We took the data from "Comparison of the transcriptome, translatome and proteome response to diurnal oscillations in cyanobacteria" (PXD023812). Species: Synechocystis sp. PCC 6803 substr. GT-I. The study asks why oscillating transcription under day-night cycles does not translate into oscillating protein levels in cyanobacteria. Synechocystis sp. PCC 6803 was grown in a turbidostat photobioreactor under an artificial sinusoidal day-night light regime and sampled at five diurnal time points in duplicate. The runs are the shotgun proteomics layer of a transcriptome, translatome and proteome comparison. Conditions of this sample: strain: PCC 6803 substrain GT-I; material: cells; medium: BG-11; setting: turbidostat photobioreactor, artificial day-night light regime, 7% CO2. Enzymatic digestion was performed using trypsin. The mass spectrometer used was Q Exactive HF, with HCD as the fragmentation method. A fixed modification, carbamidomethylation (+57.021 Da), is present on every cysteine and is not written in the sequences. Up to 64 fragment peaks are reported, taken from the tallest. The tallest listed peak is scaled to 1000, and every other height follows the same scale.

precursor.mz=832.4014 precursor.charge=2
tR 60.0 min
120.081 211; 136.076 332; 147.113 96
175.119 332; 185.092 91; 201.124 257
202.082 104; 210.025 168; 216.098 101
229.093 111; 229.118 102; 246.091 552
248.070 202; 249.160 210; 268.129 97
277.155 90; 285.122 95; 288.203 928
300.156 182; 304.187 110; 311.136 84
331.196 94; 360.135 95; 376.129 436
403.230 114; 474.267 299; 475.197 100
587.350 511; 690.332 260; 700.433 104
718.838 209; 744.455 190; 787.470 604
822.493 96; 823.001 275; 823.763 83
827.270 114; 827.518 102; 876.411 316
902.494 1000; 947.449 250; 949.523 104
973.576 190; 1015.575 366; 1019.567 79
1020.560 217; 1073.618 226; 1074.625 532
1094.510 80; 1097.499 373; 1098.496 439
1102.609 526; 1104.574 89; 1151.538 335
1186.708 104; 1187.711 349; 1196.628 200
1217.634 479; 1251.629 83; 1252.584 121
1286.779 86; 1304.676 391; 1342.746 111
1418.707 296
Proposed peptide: MNNSDSIDSILADLR, almost certain, 99%
PTMs: none | Formula: C67H114N20O27S | Theoretical neutral mass: 1662.7883 Da | Intensity explained: 47% | Bond coverage: 13 of 14 | Protein match: Slr1339 protein (slr1339, P74075) | Residues: 12-26 | Protein's organism: Synechocystis sp. | Termini: one end was not made by the enzyme | Stretches of unproven order: M1-N2
What each peak is:
ion	m/z
y8	902.494
y2	288.203
y7	787.470
b2	246.091
y10	1102.609
y5	587.350
y11	1217.634
y12	1304.676
y9	1015.575
y1	175.119
y4	474.267
y13	1418.707
SI internal	201.124
LAD internal	300.156
y3	403.230
NN internal	229.093
y6	700.433
NS internal	202.082
ID internal	229.118
b3	360.135